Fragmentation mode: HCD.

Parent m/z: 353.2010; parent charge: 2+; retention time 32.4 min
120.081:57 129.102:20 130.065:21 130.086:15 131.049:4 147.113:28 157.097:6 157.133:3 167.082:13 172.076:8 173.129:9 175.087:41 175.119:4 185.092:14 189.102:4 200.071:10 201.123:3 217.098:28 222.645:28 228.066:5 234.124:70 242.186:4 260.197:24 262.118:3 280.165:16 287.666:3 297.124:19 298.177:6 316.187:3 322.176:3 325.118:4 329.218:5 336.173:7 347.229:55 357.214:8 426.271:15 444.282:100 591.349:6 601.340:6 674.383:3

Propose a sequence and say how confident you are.
#1 NFPSLK, 99%

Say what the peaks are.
[(120.081, "Imm-F"), (129.102, "y1-H2O"), (130.086, "y1-NH3"), (147.113, "y1"), (157.097, "int. PS-CO"), (167.082, "int. PS-H2O"), (173.129, "int. SL-CO"), (185.092, "int. PS"), (201.123, "int. SL"), (222.645, "y4++"), (234.124, "a2"), (242.186, "y2-H2O"), (260.197, "y2"), (262.118, "b2"), (280.165, "int. PSL-H2O"), (287.666, "y5-NH3++"), (298.177, "int. PSL"), (329.218, "y3-H2O"), (347.229, "y3"), (426.271, "y4-H2O"), (444.282, "y4"), (591.349, "y5")]

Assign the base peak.
The ion at m/z 444.282 is y4, corresponding to the last 4 residues (PSLK), charge 1+.

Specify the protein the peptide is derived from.
Beta-defensin 127 (DEFB127, Q9H1M4), residues 90 to 95; the same sequence is also encoded elsewhere (other genes: 1).

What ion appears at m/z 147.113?
m/z 147.113 corresponds to y1, i.e. the last residue (K), charge 1+.

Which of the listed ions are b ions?
b2.